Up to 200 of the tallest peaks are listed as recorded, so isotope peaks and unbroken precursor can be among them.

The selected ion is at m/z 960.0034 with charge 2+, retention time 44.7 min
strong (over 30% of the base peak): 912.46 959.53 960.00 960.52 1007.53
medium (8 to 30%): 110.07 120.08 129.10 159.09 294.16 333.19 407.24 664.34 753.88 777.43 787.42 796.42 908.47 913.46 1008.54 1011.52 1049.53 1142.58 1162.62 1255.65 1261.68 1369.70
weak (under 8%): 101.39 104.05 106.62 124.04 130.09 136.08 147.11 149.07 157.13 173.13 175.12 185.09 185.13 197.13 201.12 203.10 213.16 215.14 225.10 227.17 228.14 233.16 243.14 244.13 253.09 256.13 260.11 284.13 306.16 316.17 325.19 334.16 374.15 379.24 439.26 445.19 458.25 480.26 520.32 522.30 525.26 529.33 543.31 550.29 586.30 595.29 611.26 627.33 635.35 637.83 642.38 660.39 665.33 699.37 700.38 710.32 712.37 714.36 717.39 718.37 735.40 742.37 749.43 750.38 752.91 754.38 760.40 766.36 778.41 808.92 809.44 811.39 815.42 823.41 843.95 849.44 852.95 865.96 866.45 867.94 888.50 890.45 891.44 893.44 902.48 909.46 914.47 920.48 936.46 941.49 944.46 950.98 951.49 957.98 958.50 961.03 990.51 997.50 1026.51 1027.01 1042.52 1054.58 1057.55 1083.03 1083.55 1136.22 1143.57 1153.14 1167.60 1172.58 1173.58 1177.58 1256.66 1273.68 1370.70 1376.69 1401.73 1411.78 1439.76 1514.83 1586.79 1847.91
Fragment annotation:
y1	147.11
y2	333.19
y3	480.26
y4	627.33
y5	714.36
y6	815.42
y7	912.46
y8	1011.52
y9	1142.58
y10	1255.65
y11	1369.70
y12 2+	753.88
y13 2+	811.39
y14 2+	867.94
b2	185.13
b5	550.29
b6	664.34
b7	777.43
b8	908.47
b9	1007.53
b13	1439.76
b14	1586.79
y1-H2O	129.10
y1-NH3	130.09
y2-NH3	316.17
b7-NH3	760.40
b8-H2O	890.45
b8-NH3	891.44
b9-NH3	990.51
b12-H2O 2+	637.83
a2	157.13
a5	522.30
prec-H2O 2+	950.98
prec-NH3 2+	951.49
prec 2+	960.00
int VP	197.13
int DH-CO	225.10
int IL	227.17
int NL	228.14
int DH	253.09
int FW-CO	306.16
int FW	334.16
int PTSFFW	766.36
imm M	104.05
imm H	110.07
imm F	120.08
imm W	159.09
y12 2+ isotope	754.38
b9 isotope	1008.54
y9 isotope	1143.57
y10 isotope	1256.66
y11 isotope	1370.70
Match: AILDHNLMVPTSFFWK
Estimated probability: 0.99
Other possibilities: nothing close
Matched intensity: 43%; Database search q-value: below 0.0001; Organism: Cellulophaga lytica

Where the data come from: The study's record names Cellulophaga lytica and Pseudosulfitobacter pseudonitzschiae. Sample details: material: cells from agar colonies; medium: RMAR agar (1.2% agar). Digest: trypsin. The spectra come from Orbitrap Exploris 480, and fragmentation was by HCD.